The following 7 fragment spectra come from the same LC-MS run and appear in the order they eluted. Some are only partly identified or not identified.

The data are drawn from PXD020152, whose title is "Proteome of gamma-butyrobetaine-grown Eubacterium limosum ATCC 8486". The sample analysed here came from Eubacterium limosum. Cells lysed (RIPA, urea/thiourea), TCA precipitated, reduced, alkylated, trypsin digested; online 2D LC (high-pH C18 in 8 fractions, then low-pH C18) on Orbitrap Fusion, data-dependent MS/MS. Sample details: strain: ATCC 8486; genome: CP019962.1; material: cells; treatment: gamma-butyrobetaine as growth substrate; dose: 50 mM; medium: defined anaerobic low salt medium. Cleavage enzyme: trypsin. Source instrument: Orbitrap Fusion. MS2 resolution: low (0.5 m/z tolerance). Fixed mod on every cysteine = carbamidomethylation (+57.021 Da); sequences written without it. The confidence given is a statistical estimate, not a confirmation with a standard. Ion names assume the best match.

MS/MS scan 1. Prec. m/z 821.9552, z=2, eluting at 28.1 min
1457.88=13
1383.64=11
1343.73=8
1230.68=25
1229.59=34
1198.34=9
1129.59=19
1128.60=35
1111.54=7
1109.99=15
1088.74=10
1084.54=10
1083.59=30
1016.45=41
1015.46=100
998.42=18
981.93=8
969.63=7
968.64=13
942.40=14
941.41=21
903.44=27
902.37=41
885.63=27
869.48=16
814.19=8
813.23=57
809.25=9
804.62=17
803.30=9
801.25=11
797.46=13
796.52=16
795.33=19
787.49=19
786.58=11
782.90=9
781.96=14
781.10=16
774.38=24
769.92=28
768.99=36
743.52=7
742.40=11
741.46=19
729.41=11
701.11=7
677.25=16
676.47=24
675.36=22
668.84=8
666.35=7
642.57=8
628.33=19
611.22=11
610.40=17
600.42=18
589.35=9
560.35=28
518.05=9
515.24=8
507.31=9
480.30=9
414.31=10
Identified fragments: 414.31 b(4); 515.24 b(5); 560.35 y(5); 600.42 a(6); 610.40 b(6)-H2O; 628.33 b(6); 675.36 y(6); 729.41 y(13)++; 741.46 b(7); 742.40 b(7) M+1; 774.38 y(7); 813.23 parent-H2O++; 869.48 b(8); 902.37 y(8); 903.44 y(8) M+1; 968.64 b(9); 969.63 b(9) M+1; 1015.46 y(9); 1016.45 y(9) M+1; 1083.59 b(10); 1084.54 b(10) M+1; 1111.54 y(10)-NH3; 1128.60 y(10); 1129.59 y(10) M+1; 1229.59 y(11); 1230.68 y(11) M+1; 1383.64 b(13); 1457.88 y(13)
Sequence: GKDITIIQVDNGELK (0.99)

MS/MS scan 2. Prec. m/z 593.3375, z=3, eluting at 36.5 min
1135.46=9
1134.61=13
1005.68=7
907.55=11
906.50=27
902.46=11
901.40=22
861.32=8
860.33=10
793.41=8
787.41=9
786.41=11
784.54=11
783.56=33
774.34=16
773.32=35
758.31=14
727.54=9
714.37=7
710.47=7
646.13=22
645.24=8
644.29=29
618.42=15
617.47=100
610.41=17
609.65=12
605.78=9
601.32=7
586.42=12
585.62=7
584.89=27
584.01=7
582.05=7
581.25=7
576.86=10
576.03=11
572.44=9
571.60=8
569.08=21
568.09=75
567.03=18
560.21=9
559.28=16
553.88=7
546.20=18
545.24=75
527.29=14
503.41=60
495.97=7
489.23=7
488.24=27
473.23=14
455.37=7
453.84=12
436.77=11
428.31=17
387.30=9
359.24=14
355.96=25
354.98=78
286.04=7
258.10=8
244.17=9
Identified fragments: 244.17 y(2); 359.24 y(3); 387.30 y(7)++; 436.77 y(8)++; 453.84 b(9)++; 455.37 b(4); 488.24 y(4); 489.23 y(4) M+1; 503.41 b(10)++; 545.24 y(5); 546.20 y(5) M+1; 568.09 b(11)++; 605.78 y(12)++; 617.47 b(12)++; 644.29 y(6); 645.24 y(6) M+1; 646.13 b(13)++; 710.47 b(14)++; 773.32 y(7); 774.34 y(7) M+1; 783.56 y(15)++; 793.41 b(8); 906.50 b(9); 907.55 b(9) M+1; 1005.68 b(10); 1134.61 b(11); 1135.46 b(11) M+1
Sequence: VILEIPAGLVEVGEDPK (0.99)

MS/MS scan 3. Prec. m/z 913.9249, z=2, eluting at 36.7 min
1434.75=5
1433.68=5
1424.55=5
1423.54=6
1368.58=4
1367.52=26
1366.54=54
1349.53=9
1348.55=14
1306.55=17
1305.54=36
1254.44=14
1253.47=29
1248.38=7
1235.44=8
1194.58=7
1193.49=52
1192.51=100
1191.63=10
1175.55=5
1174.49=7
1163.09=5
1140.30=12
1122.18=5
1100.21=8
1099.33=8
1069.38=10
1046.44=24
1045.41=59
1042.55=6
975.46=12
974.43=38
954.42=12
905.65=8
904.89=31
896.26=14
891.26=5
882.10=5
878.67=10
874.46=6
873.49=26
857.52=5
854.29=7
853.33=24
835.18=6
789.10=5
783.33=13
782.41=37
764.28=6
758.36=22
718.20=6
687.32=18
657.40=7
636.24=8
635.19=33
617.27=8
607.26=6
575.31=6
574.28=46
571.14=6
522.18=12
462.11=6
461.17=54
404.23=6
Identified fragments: 404.23 y(3); 461.17 y(4); 462.11 y(4) M+1; 522.18 b(5); 574.28 y(5); 575.31 y(5) M+1; 607.26 a(6); 617.27 b(6)-H2O; 635.19 b(6); 636.24 b(6) M+1; 687.32 y(6); 758.36 y(7); 764.28 b(7)-H2O; 782.41 b(7); 783.33 b(7) M+1; 853.33 b(8); 854.29 b(8) M+1; 873.49 y(8); 874.46 y(8) M+1; 904.89 parent-H2O++; 954.42 b(9); 974.43 y(9); 975.46 y(9) M+1; 1045.41 y(10); 1046.44 y(10) M+1; 1069.38 b(10); 1140.30 b(11); 1174.49 y(11)-H2O; 1192.51 y(11); 1193.49 y(11) M+1; 1235.44 b(12)-H2O; 1253.47 b(12); 1254.44 b(12) M+1; 1305.54 y(12); 1306.55 y(12) M+1; 1348.55 b(13)-H2O; 1349.53 b(13)-H2O M+1; 1366.54 b(13); 1367.52 b(13) M+1; 1423.54 b(14); 1424.55 b(14) M+1; 1433.68 y(14); 1434.75 y(14) M+1
Sequence: DM(ox)MGAIFATDALLGNDR (0.75); alternatively DMM(ox)GAIFATDALLGNDR (0.25)

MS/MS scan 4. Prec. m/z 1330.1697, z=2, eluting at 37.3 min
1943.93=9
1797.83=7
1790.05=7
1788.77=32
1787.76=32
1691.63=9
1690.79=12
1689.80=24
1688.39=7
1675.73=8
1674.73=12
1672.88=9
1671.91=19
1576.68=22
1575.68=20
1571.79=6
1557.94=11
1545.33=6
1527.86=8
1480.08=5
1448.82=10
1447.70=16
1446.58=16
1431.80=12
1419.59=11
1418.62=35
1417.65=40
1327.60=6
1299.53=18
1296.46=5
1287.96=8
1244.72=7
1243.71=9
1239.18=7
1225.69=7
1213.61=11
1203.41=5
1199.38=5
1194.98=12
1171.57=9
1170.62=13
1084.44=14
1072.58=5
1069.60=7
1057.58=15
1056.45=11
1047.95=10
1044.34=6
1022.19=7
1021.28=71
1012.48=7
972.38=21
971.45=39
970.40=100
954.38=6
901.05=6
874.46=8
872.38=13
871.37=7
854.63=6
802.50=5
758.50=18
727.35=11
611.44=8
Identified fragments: 611.44 y(5); 758.50 y(6); 872.38 b(9); 970.40 y(8); 971.45 y(8) M+1; 1021.28 y(18)++; 1056.45 y(19)++ or a(11); 1069.60 y(9); 1084.44 b(11); 1170.62 y(10); 1171.57 y(10) M+1; 1213.61 b(12); 1299.53 y(11); 1446.58 y(12); 1447.70 y(12) M+1; 1575.68 y(13); 1576.68 y(13) M+1; 1671.91 b(16)-H2O; 1672.88 b(16)-H2O M+1; 1674.73 y(14); 1675.73 y(14) M+1; 1689.80 b(16); 1690.79 b(16) M+1; 1787.76 y(15); 1788.77 y(15) M+1; 1943.93 y(17)
Sequence: AAELYAPGVLVEFETVPDFTEHPK (0.99)

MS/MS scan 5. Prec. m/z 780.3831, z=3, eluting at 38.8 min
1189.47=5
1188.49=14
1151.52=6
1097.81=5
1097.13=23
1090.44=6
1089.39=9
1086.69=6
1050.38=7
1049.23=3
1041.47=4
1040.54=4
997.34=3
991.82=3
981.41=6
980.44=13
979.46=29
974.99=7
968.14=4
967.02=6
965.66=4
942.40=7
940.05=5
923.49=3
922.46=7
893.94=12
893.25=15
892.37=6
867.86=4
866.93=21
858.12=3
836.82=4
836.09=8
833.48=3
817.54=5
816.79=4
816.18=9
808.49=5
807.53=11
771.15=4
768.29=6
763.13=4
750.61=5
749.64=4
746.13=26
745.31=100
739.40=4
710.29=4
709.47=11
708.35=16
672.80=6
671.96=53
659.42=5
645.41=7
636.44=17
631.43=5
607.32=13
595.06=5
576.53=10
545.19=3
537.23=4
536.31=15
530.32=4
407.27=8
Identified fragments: 407.27 y(3); 530.32 b(5); 536.31 y(4); 537.23 y(4) M+1; 576.53 y(11)++; 607.32 y(5); 636.44 b(12)-H2O++; 645.41 b(12)++; 659.42 b(6); 671.96 b(13)-H2O++; 708.35 y(6); 807.53 y(7) or b(16)-H2O++; 816.18 b(16)++; 866.93 b(17)++; 922.46 y(8); 923.49 y(8) M+1; 967.02 b(19)++; 979.46 y(9); 980.44 y(9) M+1; 1040.54 b(20)++; 1089.39 b(10); 1090.44 b(10) M+1; 1097.13 b(21)++; 1151.52 y(11); 1188.49 b(11); 1189.47 b(11) M+1
Sequence: MGLEVEESDVVTAGDVTAEFLK (0.99)

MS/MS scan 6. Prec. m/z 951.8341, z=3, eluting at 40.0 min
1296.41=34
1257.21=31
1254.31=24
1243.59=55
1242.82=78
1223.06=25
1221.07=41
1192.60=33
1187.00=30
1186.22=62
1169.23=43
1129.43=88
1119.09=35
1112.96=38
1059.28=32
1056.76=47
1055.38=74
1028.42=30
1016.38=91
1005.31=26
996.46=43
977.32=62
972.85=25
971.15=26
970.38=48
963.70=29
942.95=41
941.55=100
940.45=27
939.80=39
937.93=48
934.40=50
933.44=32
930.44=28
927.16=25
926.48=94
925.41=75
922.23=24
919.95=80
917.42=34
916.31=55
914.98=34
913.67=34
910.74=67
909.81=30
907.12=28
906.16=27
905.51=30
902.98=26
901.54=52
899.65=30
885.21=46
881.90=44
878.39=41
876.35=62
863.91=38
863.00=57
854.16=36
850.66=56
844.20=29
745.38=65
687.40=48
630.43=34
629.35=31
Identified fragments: 630.43 y(5); 745.38 y(6); 844.20 y(7); 850.66 y(15)++; 863.00 b(16)++; 901.54 y(8); 906.16 y(16)-H2O++; 914.98 y(16)++; 977.32 b(18)++; 1005.31 b(19)++; 1016.38 y(9); 1055.38 b(20)++; 1129.43 y(10) or y(20)++; 1169.23 b(22)++; 1186.22 y(21)++; 1242.82 y(22)++
Sequence: ALNALNSEVLEDLDKVIDGVDLDNIR (0.90)

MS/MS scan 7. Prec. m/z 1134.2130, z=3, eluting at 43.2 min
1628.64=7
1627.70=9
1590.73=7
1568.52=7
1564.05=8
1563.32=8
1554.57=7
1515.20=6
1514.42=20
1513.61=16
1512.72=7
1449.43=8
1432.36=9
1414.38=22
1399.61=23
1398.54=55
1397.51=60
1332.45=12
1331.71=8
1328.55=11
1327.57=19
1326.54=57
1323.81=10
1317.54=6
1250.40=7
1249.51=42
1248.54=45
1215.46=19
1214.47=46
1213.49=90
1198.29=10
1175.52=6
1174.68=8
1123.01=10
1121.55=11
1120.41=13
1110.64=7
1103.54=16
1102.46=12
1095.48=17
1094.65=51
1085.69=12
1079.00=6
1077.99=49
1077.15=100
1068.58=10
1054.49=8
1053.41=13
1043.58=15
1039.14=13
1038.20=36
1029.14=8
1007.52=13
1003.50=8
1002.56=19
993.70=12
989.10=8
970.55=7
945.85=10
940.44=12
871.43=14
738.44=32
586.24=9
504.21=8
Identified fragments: 504.21 y(4); 738.44 y(6); 945.85 b(17)++; 1002.56 b(18)++; 1038.20 b(19)++; 1053.41 y(9); 1054.49 y(9) M+1; 1077.15 y(19)++; 1085.69 b(20)-H2O++; 1094.65 b(20)++; 1102.46 b(10)-H2O; 1120.41 b(10); 1174.68 b(21)++; 1213.49 y(10); 1214.47 y(10) M+1; 1248.54 b(11); 1249.51 b(11) M+1; 1317.54 a(12); 1326.54 y(11); 1332.45 b(24)++; 1397.51 y(12); 1398.54 y(12) M+1; 1449.43 b(26)++; 1512.72 y(27)++; 1513.61 b(27)++; 1563.32 b(28)++; 1627.70 b(29)++
Sequence: DYVASVENELKPMLEDGIAICDTVYAEVEK (0.90)